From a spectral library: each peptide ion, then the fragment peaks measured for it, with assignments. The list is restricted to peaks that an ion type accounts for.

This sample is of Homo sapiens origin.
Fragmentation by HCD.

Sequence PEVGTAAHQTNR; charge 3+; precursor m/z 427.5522
199.109  100 = a2
655.331  70 = y5
518.271  68 = y4
110.072  67 = imm. H
227.104  67 = b2
726.368  48 = y6
478.241  45 = y9²⁺
328.169  44 = y5²⁺
390.212  41 = y3
527.774  28 = y10²⁺
175.120  28 = y1
955.479  26 = y9
583.294  22 = y11-H2O²⁺
469.238  19 = y9-H2O²⁺
212.103  18 = int. QT-H2O
399.208  17 = y7²⁺
797.406  17 = y7
501.248  16 = y4-NH3
230.114  13 = int. QT
500.259  12 = y4-H2O
363.689  12 = y6²⁺
209.104  11 = int. AH
450.231  6 = y8²⁺ 13C
112.088  6 = imm. R-NH3
289.164  5 = y2
449.732  5 = y8²⁺
158.093  5 = y1-NH3
326.174  5 = b3
Estimated probability: 99%